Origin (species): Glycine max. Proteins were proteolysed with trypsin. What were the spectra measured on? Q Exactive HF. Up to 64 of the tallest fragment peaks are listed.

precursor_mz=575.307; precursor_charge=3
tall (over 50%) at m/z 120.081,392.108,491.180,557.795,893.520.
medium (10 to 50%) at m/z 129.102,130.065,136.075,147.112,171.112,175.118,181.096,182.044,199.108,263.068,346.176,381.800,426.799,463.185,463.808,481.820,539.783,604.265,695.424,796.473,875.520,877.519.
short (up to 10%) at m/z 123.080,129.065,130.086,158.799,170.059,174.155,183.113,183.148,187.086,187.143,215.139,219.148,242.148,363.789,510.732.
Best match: DM[Oxidation]EVIQVPTFLFIR, probability 99%
Mods: oxidation on M2 | Calculated monoisotopic mass: 1722.9015 Da | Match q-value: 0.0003 | Neutral mass: 1722.899 Da | Residues the ladder does not order: D1-M2, Q6-V7, F10-I13
Assignments: {"175.118": "y1", "695.424": "y5", "796.473": "y6", "893.520": "y7", "263.068": "b2", "392.108": "b3", "491.180": "b4", "604.265": "b5", "875.520": "y7-H2O", "463.185": "a4", "171.112": "int(PT-CO)", "181.096": "int(PT-H2O)", "199.108": "int(PT)", "242.148": "int(IQ)", "346.176": "int(PTF)", "120.081": "immonium F"}